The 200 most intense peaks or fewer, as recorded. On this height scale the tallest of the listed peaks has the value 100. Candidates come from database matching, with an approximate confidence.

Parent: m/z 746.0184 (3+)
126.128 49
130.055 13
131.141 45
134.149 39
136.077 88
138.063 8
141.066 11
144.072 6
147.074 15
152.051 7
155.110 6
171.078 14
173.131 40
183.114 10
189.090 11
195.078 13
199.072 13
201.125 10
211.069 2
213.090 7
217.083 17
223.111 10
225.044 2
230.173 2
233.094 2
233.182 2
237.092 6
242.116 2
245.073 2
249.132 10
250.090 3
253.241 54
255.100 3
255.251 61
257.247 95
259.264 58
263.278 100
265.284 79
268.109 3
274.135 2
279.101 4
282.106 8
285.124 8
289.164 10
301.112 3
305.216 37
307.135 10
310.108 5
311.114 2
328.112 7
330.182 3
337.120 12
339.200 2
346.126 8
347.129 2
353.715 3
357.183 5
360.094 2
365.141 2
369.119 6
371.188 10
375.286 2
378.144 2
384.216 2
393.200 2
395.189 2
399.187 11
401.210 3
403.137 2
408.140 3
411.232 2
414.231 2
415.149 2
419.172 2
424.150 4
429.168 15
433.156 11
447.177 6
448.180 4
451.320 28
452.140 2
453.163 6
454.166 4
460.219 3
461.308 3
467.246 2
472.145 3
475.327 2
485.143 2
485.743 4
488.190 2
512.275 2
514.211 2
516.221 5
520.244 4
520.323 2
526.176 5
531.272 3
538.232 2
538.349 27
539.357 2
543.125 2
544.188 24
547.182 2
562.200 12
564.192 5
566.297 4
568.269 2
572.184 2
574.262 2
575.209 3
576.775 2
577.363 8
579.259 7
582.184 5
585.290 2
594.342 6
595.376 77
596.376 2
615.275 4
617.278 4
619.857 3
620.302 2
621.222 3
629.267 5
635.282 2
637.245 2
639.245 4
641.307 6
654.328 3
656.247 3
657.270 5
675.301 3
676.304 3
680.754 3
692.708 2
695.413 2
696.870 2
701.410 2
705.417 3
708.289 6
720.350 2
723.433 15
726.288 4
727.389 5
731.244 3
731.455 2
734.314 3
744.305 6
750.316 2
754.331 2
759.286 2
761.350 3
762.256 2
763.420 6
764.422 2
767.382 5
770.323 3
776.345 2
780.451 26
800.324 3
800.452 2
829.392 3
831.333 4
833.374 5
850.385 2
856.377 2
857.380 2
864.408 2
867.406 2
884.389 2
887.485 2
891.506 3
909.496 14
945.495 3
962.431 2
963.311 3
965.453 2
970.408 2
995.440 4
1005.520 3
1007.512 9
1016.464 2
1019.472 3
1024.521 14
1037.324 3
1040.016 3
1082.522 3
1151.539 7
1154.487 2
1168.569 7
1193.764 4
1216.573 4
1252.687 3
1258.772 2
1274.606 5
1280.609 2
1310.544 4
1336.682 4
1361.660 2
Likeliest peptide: [Acetyl]-STDTDLSLSSYDEGQGSK[TMTpro] - 0.99
Modified residues: acetylation on the N-terminus and a TMTpro tag on K18 | Molecular formula: C86[13C]7H147N21[15N]2O40 | Monoisotopic mass: 2235.0351 Da | Precursor mass error: -0.8 ppm | Intensity explained: 36% | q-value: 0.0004 | Residues the ladder does not order: S1-D3, L6-L8, S10-Y11
Identified fragments: y1 451.32; y2 538.35; y3 595.38; y4 723.43; y5 780.45; y6 909.50; y7 1024.52; y9 1274.61; y10 1361.66; b3 346.13; b4 447.18; b5 562.20; b9 962.43; y3-H2O 577.36; y4-H2O 705.42; y5-NH3 763.42; y7-NH3 1007.51; y8-H2O++ 585.29; b2-H2O 213.09; b3-H2O 328.11; b4-H2O 429.17; b5-H2O 544.19; b6-H2O 657.27; b7-H2O 744.31; int YDE 408.14; int TDTD 433.16; int SSYD 453.16; immonium Y 136.08; tag ion 305.22; reporter 126.13; reporter 131.14; reporter 134.15; b3 isotope 347.13; b4 isotope 448.18; int SSYD isotope 454.17; y2 isotope 539.36; y3 isotope 596.38; y5-NH3 isotope 764.42

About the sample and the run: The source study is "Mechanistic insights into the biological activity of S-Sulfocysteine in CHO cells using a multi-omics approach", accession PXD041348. Taxon: Cricetulus griseus. Sample details: run type: fraction series; strain: CHO-K1 GS; material: cells; extract: tryptic peptides, high pH reversed-phase fraction; fraction: fraction 1. For digestion, trypsin was used. Data acquired on timsTOF Pro.